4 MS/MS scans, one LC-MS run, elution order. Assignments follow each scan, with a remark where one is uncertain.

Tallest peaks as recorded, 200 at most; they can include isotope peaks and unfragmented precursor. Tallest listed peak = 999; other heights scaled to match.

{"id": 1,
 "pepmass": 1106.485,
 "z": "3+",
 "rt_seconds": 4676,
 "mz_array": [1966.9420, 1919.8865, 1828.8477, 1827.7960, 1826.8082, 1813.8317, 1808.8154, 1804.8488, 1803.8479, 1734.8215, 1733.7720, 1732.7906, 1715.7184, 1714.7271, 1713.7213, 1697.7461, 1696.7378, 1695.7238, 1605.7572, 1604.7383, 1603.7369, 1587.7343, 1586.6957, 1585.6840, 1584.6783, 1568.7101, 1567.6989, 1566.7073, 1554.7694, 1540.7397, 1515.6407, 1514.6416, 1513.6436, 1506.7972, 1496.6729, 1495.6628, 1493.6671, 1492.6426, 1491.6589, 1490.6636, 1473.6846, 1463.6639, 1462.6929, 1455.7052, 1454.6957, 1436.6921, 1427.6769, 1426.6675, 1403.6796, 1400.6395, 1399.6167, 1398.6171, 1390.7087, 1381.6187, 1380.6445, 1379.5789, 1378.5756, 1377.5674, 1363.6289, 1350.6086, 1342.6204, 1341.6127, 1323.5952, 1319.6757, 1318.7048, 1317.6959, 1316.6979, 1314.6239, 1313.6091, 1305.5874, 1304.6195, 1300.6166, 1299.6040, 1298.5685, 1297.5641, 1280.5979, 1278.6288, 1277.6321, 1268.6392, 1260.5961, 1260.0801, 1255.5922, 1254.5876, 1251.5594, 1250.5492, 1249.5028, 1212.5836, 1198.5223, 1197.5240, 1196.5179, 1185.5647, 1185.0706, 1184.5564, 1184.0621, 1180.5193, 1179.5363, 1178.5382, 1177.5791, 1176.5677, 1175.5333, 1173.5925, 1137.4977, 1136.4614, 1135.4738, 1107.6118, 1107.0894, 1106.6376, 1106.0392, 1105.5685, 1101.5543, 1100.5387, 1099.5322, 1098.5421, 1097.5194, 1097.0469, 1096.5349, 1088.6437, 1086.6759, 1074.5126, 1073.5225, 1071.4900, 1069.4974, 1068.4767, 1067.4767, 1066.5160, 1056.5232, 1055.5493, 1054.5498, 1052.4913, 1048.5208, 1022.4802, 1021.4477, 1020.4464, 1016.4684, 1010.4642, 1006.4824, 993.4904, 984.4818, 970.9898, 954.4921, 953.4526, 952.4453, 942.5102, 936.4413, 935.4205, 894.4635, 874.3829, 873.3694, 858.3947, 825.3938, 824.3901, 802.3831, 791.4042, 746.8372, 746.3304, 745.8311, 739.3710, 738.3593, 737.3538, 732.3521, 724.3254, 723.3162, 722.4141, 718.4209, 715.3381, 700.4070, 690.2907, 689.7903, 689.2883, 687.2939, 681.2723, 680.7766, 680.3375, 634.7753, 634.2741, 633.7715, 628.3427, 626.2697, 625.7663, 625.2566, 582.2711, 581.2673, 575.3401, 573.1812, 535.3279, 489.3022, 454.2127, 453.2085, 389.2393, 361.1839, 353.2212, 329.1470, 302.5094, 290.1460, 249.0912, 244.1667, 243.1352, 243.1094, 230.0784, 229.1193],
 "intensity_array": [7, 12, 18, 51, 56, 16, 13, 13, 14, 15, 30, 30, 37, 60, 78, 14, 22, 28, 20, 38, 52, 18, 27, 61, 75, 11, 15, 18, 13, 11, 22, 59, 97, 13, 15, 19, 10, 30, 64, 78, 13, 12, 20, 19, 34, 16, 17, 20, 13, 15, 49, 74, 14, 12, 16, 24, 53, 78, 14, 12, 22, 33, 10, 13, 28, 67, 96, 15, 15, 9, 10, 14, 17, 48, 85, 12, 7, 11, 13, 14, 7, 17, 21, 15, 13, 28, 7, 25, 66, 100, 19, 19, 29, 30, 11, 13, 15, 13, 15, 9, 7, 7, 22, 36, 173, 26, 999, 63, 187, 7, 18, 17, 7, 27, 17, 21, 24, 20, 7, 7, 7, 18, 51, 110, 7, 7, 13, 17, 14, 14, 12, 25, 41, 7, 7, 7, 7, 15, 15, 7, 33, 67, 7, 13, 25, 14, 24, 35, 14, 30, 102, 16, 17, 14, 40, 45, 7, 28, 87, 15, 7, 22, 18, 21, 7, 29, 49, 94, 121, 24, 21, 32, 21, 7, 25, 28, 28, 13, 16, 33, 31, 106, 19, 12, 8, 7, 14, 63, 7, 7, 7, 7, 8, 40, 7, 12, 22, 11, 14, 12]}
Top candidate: MTVAHM[Oxidation]WFDNQIIEADTTEDQSGVQYDR via the M+1 peak
Probability: 75%
Other contenders: M[Oxidation]TVAHMWFDNQIIEADTTEDQSGVQYDR via the M+1 peak (25%)
Fragment ions (best match): 290.1460 -> y2 | 453.2085 -> y3 | 581.2673 -> y4 | 680.3375 -> y5 | 737.3538 -> y6 | 824.3901 -> y7 | 952.4453 -> y8 | 1067.4767 -> y9 | 1196.5179 -> y10 | 1297.5641 -> y11 | 1398.6171 -> y12 | 1513.6436 -> y13 | 1584.6783 -> y14 | 1713.7213 -> y15 | 1826.8082 -> y16 | 687.2939 -> b6 | 873.3694 -> b7 | 1020.4464 -> b8 | 1135.4738 -> b9 | 1249.5028 -> b10 | 625.2566 -> b10²⁺ | 1377.5674 -> b11 | 689.2883 -> b11²⁺ | 1490.6636 -> b12 | 745.8311 -> b12²⁺ | 1603.7369 -> b13 | 802.3831 -> b13²⁺ | 1732.7906 -> b14 | 1010.4642 -> b17²⁺ | 935.4205 -> y8-NH3 | 1695.7238 -> y15-H2O | 1808.8154 -> y16-H2O | 680.7766 -> b11-NH3²⁺ | 230.0784 -> DN internal | 243.1094 -> NQ internal | 243.1352 -> IE internal | 454.2127 -> y3 isotope | 582.2711 -> y4 isotope | 681.2723 -> b11-NH3²⁺ isotope | 689.7903 -> b11²⁺ isotope | 690.2907 -> b11²⁺ 2nd isotope | 738.3593 -> y6 isotope | 746.3304 -> b12²⁺ isotope | 746.8372 -> b12²⁺ 2nd isotope | 825.3938 -> y7 isotope | 953.4526 -> y8 isotope | 1021.4477 -> b8 isotope | 1068.4767 -> y9 isotope | 1197.5240 -> y10 isotope | 1198.5223 -> y10 2nd isotope | 1298.5685 -> y11 isotope | 1378.5756 -> b11 isotope | 1379.5789 -> b11 2nd isotope | 1399.6167 -> y12 isotope | 1491.6589 -> b12 isotope | 1514.6416 -> y13 isotope | 1515.6407 -> y13 2nd isotope | 1585.6840 -> y14 isotope | 1586.6957 -> y14 2nd isotope | 1604.7383 -> b13 isotope | 1696.7378 -> y15-H2O isotope | 1697.7461 -> y15-H2O 2nd isotope | 1714.7271 -> y15 isotope | 1715.7184 -> y15 2nd isotope | 1827.7960 -> y16 isotope

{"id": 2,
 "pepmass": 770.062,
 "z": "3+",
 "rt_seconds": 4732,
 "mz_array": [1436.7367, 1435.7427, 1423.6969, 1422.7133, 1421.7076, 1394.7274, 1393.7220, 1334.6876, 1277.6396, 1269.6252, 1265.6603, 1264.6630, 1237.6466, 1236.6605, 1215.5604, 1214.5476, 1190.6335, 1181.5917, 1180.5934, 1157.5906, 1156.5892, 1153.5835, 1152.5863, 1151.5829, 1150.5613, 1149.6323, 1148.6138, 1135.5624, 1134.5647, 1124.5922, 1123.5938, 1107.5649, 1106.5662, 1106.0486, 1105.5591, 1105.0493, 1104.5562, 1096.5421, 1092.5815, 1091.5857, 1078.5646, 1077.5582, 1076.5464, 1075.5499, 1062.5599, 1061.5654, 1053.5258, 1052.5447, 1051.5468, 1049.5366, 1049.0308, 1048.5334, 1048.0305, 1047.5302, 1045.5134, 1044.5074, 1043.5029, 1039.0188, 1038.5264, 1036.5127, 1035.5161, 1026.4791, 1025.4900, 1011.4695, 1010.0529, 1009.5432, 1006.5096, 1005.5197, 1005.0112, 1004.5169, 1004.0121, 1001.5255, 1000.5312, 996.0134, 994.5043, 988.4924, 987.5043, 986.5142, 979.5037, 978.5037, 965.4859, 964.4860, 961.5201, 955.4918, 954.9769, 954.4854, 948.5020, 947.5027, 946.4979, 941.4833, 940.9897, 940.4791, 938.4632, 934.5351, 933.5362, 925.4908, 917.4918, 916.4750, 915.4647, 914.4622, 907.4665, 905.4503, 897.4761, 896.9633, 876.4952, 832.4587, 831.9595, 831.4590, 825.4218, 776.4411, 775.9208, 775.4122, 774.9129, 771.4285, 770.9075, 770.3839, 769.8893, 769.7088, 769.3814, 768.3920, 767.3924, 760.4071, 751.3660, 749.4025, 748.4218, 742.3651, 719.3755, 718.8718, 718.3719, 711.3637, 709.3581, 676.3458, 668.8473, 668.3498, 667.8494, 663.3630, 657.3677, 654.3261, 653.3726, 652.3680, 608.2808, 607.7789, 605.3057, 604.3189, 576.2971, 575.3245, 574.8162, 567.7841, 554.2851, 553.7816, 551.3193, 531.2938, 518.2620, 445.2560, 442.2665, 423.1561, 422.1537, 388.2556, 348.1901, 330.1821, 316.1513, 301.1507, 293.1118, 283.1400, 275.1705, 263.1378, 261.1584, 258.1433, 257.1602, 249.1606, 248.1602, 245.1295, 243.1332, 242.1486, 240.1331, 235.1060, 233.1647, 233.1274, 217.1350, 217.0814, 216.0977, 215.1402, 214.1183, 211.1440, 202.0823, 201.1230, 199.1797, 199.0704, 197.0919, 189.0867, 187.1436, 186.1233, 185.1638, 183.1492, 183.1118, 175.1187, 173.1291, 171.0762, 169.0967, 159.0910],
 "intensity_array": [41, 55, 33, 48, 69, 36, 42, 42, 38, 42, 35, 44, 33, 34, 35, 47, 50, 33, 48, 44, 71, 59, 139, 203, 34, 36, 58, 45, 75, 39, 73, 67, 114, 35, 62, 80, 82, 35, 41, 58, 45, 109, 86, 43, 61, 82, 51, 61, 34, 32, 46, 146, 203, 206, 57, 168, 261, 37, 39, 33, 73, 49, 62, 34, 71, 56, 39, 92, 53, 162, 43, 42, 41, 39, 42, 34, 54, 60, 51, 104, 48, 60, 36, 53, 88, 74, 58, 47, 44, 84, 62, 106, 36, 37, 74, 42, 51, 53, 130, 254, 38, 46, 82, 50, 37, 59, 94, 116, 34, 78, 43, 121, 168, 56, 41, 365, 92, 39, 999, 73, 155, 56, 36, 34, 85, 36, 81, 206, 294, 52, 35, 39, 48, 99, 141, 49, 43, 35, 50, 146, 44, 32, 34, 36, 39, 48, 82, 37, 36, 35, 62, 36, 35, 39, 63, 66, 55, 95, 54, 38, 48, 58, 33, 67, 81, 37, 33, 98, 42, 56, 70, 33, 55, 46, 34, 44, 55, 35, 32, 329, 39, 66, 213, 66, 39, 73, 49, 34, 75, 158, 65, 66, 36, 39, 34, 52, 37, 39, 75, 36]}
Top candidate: VNSVTRPYSFIEFDTYLQK via the M+1 peak
Probability: 99%
Modified residues: none
Elemental formula: C107H159N25O32
Bonds covered: 15 of 18
Source protein: Vesicle-trafficking protein SEC22b-B (A0A7M6ULK2)
Fragment ions: 275.1705 -> y2 | 388.2556 -> y3 | 551.3193 -> y4 | 652.3680 -> y5 | 767.3924 -> y6 | 914.4622 -> y7 | 1043.5029 -> y8 | 1156.5892 -> y9 | 954.4854 -> y15²⁺ | 1004.0121 -> y16²⁺ | 1047.5302 -> y17²⁺ | 1104.5562 -> y18²⁺ | 214.1183 -> b2 | 301.1507 -> b3 | 657.3677 -> b6 | 917.4918 -> b8 | 1004.5169 -> b9 | 1151.5829 -> b10 | 576.2971 -> b10²⁺ | 1264.6630 -> b11 | 1393.7220 -> b12 | 257.1602 -> y2-H2O | 258.1433 -> y2-NH3 | 1025.4900 -> y8-H2O | 1026.4791 -> y8-NH3 | 1038.5264 -> y17-H2O²⁺ | 197.0919 -> b2-NH3 | 283.1400 -> b3-H2O | 986.5142 -> b9-H2O | 1134.5647 -> b10-NH3 | 567.7841 -> b10-NH3²⁺ | 186.1233 -> a2 | 1123.5938 -> a10 | 330.1821 -> SFI-H2O internal | 348.1901 -> SFI internal | 653.3726 -> y5 isotope | 768.3920 -> y6 isotope | 915.4647 -> y7 isotope | 916.4750 -> y7 2nd isotope | 1005.5197 -> b9 isotope | 1039.0188 -> y17-H2O²⁺ isotope | 1044.5074 -> y8 isotope | 1045.5134 -> y8 2nd isotope | 1048.0305 -> y17²⁺ isotope | 1048.5334 -> y17²⁺ 2nd isotope | 1049.0308 -> y17²⁺ 3rd isotope | 1105.0493 -> y18²⁺ isotope | 1105.5591 -> y18²⁺ 2nd isotope | 1124.5922 -> a10 isotope | 1135.5624 -> b10-NH3 isotope | 1152.5863 -> b10 isotope | 1153.5835 -> b10 2nd isotope | 1157.5906 -> y9 isotope | 1265.6603 -> b11 isotope | 1394.7274 -> b12 isotope

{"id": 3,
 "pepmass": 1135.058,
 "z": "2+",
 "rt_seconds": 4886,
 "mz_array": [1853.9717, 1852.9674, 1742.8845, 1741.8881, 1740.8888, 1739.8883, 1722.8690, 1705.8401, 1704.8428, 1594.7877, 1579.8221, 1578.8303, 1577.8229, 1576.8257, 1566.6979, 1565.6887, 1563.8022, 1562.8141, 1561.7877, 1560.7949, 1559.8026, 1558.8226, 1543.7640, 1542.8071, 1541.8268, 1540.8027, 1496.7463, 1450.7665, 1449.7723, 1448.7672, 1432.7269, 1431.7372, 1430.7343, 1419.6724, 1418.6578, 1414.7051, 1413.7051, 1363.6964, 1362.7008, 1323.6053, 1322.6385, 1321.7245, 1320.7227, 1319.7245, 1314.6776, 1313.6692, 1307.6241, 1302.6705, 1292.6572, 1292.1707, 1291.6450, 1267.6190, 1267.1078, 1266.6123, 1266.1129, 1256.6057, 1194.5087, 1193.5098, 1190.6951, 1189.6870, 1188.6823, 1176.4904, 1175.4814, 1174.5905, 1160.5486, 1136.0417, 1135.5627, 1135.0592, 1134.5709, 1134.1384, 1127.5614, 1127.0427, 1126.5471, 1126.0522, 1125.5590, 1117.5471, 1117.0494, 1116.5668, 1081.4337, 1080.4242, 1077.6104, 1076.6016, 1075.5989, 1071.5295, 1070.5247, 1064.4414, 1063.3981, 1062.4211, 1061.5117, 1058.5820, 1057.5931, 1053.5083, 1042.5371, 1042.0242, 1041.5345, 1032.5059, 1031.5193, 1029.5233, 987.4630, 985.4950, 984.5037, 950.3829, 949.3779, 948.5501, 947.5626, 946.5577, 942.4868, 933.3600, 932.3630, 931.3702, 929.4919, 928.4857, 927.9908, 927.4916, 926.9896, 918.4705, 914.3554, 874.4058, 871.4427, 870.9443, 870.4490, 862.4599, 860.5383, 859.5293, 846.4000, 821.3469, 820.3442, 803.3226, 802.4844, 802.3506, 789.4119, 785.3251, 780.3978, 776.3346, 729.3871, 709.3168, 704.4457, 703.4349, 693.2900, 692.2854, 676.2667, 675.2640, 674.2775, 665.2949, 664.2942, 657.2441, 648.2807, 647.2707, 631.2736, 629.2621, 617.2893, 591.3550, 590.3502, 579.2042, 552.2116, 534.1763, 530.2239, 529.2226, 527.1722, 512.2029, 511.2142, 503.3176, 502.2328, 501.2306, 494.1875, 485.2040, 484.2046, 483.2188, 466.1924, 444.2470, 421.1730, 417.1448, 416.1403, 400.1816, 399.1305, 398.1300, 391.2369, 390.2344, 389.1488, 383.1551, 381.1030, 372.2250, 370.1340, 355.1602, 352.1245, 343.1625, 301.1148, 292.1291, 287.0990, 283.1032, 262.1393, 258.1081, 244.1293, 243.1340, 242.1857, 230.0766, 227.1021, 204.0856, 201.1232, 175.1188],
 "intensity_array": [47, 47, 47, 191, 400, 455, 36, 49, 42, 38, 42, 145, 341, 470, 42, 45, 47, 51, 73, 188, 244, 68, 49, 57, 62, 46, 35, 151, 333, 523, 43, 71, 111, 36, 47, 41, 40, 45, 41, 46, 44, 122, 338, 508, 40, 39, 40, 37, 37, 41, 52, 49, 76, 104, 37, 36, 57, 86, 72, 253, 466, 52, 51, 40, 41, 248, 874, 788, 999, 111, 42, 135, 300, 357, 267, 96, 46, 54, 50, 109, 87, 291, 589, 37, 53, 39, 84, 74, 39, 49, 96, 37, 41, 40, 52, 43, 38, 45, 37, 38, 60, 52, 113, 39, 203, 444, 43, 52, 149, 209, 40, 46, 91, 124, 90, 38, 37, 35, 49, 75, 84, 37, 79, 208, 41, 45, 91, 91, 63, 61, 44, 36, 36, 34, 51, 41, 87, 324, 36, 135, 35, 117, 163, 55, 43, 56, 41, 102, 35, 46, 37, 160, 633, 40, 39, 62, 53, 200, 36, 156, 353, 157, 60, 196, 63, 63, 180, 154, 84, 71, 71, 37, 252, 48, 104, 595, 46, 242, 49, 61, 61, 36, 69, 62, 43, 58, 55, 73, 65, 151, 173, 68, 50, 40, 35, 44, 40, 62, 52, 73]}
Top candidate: EGNDLYQEMIESGVISLKDK via the M+1 peak
Probability: 99%
Modified residues: none
Elemental formula: C97H158N24O36S
Bonds covered: 17 of 19
Source protein: ATP synthase subunit beta (A0A7M6UFJ1)
Fragment ions: 262.1393 -> y2 | 390.2344 -> y3 | 503.3176 -> y4 | 590.3502 -> y5 | 703.4349 -> y6 | 859.5293 -> y8 | 946.5577 -> y9 | 1075.5989 -> y10 | 1188.6823 -> y11 | 1319.7245 -> y12 | 1448.7672 -> y13 | 1576.8257 -> y14 | 1739.8883 -> y15 | 870.4490 -> y15²⁺ | 1852.9674 -> y16 | 926.9896 -> y16²⁺ | 984.5037 -> y17²⁺ | 1041.5345 -> y18²⁺ | 301.1148 -> b3 | 416.1403 -> b4 | 529.2226 -> b5 | 692.2854 -> b6 | 820.3442 -> b7 | 949.3779 -> b8 | 1080.4242 -> b9 | 1193.5098 -> b10 | 1565.6887 -> b14 | 1061.5117 -> b19²⁺ | 244.1293 -> y2-H2O | 372.2250 -> y3-H2O | 1057.5931 -> y10-H2O | 1058.5820 -> y10-NH3 | 1558.8226 -> y14-H2O | 1559.8026 -> y14-NH3 | 780.3978 -> y14-NH3²⁺ | 1722.8690 -> y15-NH3 | 918.4705 -> y16-NH3²⁺ | 283.1032 -> b3-H2O | 398.1300 -> b4-H2O | 511.2142 -> b5-H2O | 512.2029 -> b5-NH3 | 674.2775 -> b6-H2O | 675.2640 -> b6-NH3 | 803.3226 -> b7-NH3 | 931.3702 -> b8-H2O | 1062.4211 -> b9-H2O | 1063.3981 -> b9-NH3 | 1176.4904 -> b10-NH3 | 501.2306 -> a5 | 664.2942 -> a6 | 1125.5590 -> p-H2O²⁺ | 201.1232 -> IS internal | 230.0766 -> ND internal | 242.1857 -> LK internal | 243.1340 -> IE internal | 258.1081 -> QE internal | 287.0990 -> GND internal | 292.1291 -> YQ internal | 343.1625 -> NDL internal | 389.1488 -> QEM internal | 400.1816 -> GNDL internal | 421.1730 -> YQE internal | 444.2470 -> SLKD internal | 502.2328 -> QEMI internal | 552.2116 -> YQEM internal | 391.2369 -> y3 isotope | 399.1305 -> b4-H2O isotope | 417.1448 -> b4 isotope | 530.2239 -> b5 isotope | 591.3550 -> y5 isotope | 665.2949 -> a6 isotope | 676.2667 -> b6-NH3 isotope | 693.2900 -> b6 isotope | 821.3469 -> b7 isotope | 860.5383 -> y8 isotope | 870.9443 -> y15²⁺ isotope | 871.4427 -> y15²⁺ 2nd isotope | 927.4916 -> y16²⁺ isotope | 927.9908 -> y16²⁺ 2nd isotope | 928.4857 -> y16²⁺ 3rd isotope | 947.5626 -> y9 isotope | 950.3829 -> b8 isotope | 1076.6016 -> y10 isotope | 1077.6104 -> y10 2nd isotope | 1081.4337 -> b9 isotope | 1126.0522 -> p-H2O²⁺ isotope | 1126.5471 -> p-H2O²⁺ 2nd isotope | 1127.0427 -> p-H2O²⁺ 3rd isotope | 1189.6870 -> y11 isotope | 1190.6951 -> y11 2nd isotope | 1194.5087 -> b10 isotope | 1320.7227 -> y12 isotope | 1321.7245 -> y12 2nd isotope | 1449.7723 -> y13 isotope | 1450.7665 -> y13 2nd isotope | 1560.7949 -> y14-NH3 isotope | 1561.7877 -> y14-NH3 2nd isotope | 1566.6979 -> b14 isotope | 1577.8229 -> y14 isotope | 1578.8303 -> y14 2nd isotope | 1579.8221 -> y14 3rd isotope | 1740.8888 -> y15 isotope | 1741.8881 -> y15 2nd isotope | 1742.8845 -> y15 3rd isotope | 1853.9717 -> y16 isotope

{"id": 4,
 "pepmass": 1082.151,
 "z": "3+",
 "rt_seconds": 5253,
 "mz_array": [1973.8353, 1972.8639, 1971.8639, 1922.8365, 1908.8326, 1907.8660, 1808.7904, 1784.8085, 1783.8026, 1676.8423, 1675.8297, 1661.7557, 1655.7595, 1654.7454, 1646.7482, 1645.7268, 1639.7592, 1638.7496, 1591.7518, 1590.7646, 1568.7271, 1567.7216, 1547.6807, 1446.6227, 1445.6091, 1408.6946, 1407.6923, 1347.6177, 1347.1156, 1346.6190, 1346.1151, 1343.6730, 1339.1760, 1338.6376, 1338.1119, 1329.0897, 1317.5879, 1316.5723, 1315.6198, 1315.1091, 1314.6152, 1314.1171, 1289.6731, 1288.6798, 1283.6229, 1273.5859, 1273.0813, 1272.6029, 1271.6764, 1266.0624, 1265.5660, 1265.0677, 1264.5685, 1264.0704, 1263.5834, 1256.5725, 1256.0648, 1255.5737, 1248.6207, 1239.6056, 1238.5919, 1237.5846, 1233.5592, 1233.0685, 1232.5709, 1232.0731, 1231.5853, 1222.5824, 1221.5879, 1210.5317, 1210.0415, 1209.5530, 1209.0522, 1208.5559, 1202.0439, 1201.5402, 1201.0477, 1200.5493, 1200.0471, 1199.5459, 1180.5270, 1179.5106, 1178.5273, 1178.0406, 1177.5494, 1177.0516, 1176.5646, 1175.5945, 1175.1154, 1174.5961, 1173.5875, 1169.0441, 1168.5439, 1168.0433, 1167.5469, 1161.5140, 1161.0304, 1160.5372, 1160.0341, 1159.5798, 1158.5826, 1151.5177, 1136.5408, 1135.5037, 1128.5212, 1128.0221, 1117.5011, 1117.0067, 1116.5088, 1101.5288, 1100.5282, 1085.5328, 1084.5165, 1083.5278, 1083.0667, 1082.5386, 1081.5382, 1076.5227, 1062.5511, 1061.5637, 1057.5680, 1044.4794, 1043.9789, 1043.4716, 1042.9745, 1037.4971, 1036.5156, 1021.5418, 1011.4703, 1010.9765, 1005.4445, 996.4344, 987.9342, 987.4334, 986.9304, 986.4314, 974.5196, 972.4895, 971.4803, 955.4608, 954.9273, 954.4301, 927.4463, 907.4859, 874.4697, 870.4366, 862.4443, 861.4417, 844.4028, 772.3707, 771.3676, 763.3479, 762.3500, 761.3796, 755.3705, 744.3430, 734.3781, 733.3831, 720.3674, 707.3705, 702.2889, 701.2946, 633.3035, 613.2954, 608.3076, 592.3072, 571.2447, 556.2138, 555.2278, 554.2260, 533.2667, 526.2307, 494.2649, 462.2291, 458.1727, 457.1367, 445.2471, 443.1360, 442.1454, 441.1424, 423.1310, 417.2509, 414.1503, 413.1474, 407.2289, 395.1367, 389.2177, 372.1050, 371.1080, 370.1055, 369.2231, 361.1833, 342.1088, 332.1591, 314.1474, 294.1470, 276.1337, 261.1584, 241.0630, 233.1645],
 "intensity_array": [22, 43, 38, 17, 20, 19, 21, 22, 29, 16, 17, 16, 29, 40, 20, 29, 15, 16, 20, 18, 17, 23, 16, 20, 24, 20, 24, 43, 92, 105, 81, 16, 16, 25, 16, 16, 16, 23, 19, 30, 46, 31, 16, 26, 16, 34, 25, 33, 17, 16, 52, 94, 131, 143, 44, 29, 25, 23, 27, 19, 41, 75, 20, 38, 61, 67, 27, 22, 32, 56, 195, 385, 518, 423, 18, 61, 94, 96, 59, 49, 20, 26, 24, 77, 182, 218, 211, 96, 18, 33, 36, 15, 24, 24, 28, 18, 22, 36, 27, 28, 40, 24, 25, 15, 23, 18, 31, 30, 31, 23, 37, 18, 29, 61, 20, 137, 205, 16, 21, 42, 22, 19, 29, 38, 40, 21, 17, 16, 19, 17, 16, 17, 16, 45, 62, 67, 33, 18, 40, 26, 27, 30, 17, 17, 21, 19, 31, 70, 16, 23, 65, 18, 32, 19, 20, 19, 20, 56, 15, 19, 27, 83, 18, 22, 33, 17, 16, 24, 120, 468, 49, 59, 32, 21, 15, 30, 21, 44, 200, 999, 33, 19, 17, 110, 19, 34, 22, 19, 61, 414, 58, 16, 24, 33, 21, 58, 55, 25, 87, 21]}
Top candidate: C[Pyro-carbamidomethyl]PEALFQPSFLGMESC[Carbamidomethyl]GIHETVYNSIM[Oxidation]K
Probability: 75%
Other contenders: other (25%)
Fragment ions: 294.1470 -> y2 | 407.2289 -> y3 | 494.2649 -> y4 | 608.3076 -> y5 | 771.3676 -> y6 | 870.4366 -> y7 | 971.4803 -> y8 | 1100.5282 -> y9 | 1237.5846 -> y10 | 1407.6923 -> y12 | 1567.7216 -> y13 | 1654.7454 -> y14 | 1783.8026 -> y15 | 1971.8639 -> y17 | 986.4314 -> y17²⁺ | 1042.9745 -> y18²⁺ | 1116.5088 -> y19²⁺ | 1160.0341 -> y20²⁺ | 1208.5559 -> y21²⁺ | 1346.1151 -> y23²⁺ | 241.0630 -> b2 | 370.1055 -> b3 | 441.1424 -> b4 | 554.2260 -> b5 | 701.2946 -> b6 | 389.2177 -> y3-H2O | 707.3705 -> y6-CH4SO | 907.4859 -> y8-CH4SO | 1173.5875 -> y10-CH4SO | 1590.7646 -> y14-CH4SO | 1907.8660 -> y17-CH4SO | 954.4301 -> y17-CH4SO²⁺ | 1010.9765 -> y18-CH4SO²⁺ | 1128.0221 -> y20-CH4SO²⁺ | 1151.5177 -> y20-NH3²⁺ | 1199.5459 -> y21-H2O²⁺ | 1263.5834 -> y22-H2O²⁺ | 1264.0704 -> y22-NH3²⁺ | 1314.1171 -> y23-CH4SO²⁺ | 423.1310 -> b4-H2O | 1255.5737 -> b11-H2O | 342.1088 -> a3 | 413.1474 -> a4 | 526.2307 -> a5 | 233.1645 -> LF-CO internal | 261.1584 -> LF internal | 276.1337 -> FQ internal | 314.1474 -> PSF-H2O internal | 332.1591 -> PSF internal | 445.2471 -> PSFL internal | 633.3035 -> PSFLGM internal | 371.1080 -> b3 isotope | 414.1503 -> a4 isotope | 442.1454 -> b4 isotope | 555.2278 -> b5 isotope | 772.3707 -> y6 isotope | 954.9273 -> y17-CH4SO²⁺ isotope | 972.4895 -> y8 isotope | 986.9304 -> y17²⁺ isotope | 987.4334 -> y17²⁺ 2nd isotope | 987.9342 -> y17²⁺ 3rd isotope | 1011.4703 -> y18-CH4SO²⁺ isotope | 1043.4716 -> y18²⁺ isotope | 1043.9789 -> y18²⁺ 2nd isotope | 1044.4794 -> y18²⁺ 3rd isotope | 1101.5288 -> y9 isotope | 1117.0067 -> y19²⁺ isotope | 1117.5011 -> y19²⁺ 2nd isotope | 1128.5212 -> y20-CH4SO²⁺ isotope | 1160.5372 -> y20²⁺ isotope | 1161.0304 -> y20²⁺ 2nd isotope | 1174.5961 -> y10-CH4SO isotope | 1200.0471 -> y21-H2O²⁺ isotope | 1200.5493 -> y21-H2O²⁺ 2nd isotope | 1201.0477 -> y21-H2O²⁺ 3rd isotope | 1209.0522 -> y21²⁺ isotope | 1209.5530 -> y21²⁺ 2nd isotope | 1238.5919 -> y10 isotope | 1239.6056 -> y10 2nd isotope | 1256.5725 -> b11-H2O isotope | 1264.5685 -> y22-NH3²⁺ isotope | 1265.0677 -> y22-NH3²⁺ 2nd isotope | 1265.5660 -> y22-NH3²⁺ 3rd isotope | 1314.6152 -> y23-CH4SO²⁺ isotope | 1315.1091 -> y23-CH4SO²⁺ 2nd isotope | 1315.6198 -> y23-CH4SO²⁺ 3rd isotope | 1346.6190 -> y23²⁺ isotope | 1347.1156 -> y23²⁺ 2nd isotope | 1347.6177 -> y23²⁺ 3rd isotope | 1408.6946 -> y12 isotope | 1568.7271 -> y13 isotope | 1655.7595 -> y14 isotope | 1784.8085 -> y15 isotope | 1972.8639 -> y17 isotope

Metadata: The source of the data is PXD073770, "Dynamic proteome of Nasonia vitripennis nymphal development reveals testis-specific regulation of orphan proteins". Source species: Nasonia vitripennis. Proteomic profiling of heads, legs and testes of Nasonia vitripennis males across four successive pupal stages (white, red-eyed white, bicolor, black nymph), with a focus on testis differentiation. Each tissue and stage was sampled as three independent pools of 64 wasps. Cleaved with trypsin. The peptides were measured on Q Exactive HF.